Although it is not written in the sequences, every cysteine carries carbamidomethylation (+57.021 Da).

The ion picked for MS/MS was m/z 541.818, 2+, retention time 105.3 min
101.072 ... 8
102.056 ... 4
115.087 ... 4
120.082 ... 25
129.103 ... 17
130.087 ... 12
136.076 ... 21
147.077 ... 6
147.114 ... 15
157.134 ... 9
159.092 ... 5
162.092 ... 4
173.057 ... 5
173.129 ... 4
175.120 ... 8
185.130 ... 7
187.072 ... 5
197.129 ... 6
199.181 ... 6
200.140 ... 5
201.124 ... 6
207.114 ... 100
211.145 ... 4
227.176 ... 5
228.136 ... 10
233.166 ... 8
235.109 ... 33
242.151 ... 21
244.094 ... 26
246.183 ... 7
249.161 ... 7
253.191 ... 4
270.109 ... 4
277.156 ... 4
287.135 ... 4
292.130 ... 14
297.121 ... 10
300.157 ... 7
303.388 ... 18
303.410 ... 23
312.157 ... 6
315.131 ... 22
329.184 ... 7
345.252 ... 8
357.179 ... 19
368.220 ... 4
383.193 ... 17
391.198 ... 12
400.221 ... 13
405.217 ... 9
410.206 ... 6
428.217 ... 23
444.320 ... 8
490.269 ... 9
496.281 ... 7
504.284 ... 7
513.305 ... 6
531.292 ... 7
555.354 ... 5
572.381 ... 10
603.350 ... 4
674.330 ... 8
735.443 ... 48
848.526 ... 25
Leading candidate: SFIYQVVVK
Estimated confidence: high, 99%
Molecular formula: C53H83N11O13
Calculated mass: 1081.6172 Da
Share of listed intensity explained: 54%
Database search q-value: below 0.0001
Observed mass: 1081.621 Da
What each peak is: [(147.114, "y(1)"), (246.183, "y(2)"), (345.252, "y(3)"), (444.320, "y(4)"), (572.381, "y(5)"), (735.443, "y(6)"), (848.526, "y(7)"), (235.109, "b(2)"), (129.103, "y(1)-H2O"), (130.087, "y(1)-NH3"), (555.354, "y(5)-NH3"), (207.114, "a(2)"), (200.140, "int. QV-CO"), (228.136, "int. QV"), (249.161, "int. IY-CO"), (277.156, "int. IY"), (292.130, "int. YQ"), (391.198, "int. YQV"), (405.217, "int. IYQ"), (490.269, "int. YQVV"), (504.284, "int. IYQV"), (101.072, "imm. Q"), (120.082, "imm. F"), (136.076, "imm. Y")]

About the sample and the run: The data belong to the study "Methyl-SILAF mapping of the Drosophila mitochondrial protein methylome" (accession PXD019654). The sample under study is from Drosophila melanogaster. Proteins were digested with trypsin. MS/MS fragmentation: HCD.